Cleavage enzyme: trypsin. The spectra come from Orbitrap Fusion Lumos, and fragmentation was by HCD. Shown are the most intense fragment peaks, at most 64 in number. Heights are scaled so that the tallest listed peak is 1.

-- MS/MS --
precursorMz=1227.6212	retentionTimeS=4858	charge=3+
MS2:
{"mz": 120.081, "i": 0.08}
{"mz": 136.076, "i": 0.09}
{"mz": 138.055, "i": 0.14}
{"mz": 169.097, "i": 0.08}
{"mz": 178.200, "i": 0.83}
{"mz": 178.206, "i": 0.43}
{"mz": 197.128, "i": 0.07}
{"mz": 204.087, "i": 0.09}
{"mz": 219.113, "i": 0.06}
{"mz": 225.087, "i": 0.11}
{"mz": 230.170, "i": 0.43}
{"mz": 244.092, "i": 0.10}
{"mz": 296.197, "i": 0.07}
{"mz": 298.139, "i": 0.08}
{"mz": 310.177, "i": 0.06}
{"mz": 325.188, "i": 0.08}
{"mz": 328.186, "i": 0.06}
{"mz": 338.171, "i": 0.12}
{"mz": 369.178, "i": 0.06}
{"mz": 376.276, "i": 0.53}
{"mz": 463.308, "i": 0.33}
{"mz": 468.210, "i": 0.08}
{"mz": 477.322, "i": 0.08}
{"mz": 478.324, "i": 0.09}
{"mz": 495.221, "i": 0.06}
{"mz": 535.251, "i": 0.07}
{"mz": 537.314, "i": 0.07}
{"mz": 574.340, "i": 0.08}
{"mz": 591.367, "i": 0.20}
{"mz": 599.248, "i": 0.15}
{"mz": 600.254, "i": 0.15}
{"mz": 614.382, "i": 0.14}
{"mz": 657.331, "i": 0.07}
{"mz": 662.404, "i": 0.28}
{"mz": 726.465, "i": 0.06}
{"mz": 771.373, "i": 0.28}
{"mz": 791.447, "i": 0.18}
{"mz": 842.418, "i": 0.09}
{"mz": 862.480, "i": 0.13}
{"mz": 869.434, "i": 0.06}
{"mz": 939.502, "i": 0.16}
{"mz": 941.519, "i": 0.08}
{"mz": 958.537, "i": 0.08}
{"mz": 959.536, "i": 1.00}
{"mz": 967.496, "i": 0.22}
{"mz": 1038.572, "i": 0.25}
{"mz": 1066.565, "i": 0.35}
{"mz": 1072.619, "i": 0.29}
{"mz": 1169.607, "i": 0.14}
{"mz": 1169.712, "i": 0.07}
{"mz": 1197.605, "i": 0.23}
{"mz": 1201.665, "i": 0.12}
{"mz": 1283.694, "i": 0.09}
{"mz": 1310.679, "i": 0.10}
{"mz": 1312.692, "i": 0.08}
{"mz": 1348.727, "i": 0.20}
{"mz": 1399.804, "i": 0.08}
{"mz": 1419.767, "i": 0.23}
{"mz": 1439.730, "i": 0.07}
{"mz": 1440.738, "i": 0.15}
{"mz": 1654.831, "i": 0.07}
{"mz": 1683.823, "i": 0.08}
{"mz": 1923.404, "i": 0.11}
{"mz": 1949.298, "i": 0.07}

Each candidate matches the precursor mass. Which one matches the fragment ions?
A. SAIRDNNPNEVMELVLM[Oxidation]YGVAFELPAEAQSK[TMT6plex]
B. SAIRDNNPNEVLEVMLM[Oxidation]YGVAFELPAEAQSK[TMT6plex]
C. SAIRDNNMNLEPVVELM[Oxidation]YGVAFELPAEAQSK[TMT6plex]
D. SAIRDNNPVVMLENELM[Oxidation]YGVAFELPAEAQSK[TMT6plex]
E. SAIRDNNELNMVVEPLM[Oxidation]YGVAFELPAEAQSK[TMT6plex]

SAIRDNNPVVMLENELM[Oxidation]YGVAFELPAEAQSK[TMT6plex], option D. Per candidate, the matched b and y ions number 13 for A, 13 for B, 13 for C, 18 for D and 13 for E.

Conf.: 99%
Fragment ions: Imm-F = 120.081, Imm-Y = 136.076, PA internal = 169.097, PV internal = 197.128, AF internal = 219.113, whole tag = 230.170, EN internal = 244.092, PVV internal = 296.197, PAE internal = 298.139, PAEA internal = 369.178, y1 = 376.276, y2 = 463.308, y3-NH3 = 574.340, y3 = 591.367, b6 = 657.331, y4 = 662.404, b7 = 771.373, y5 = 791.447, y6 = 862.480, a9 = 939.502, y7-H2O = 941.519, y7 = 959.536, b9 = 967.496, a10 = 1038.572, b10 = 1066.565, y8 = 1072.619, a11 = 1169.607, b11 = 1197.605, y9 = 1201.665, b12 = 1310.679, y10 = 1348.727, y11 = 1419.767, b13 = 1439.730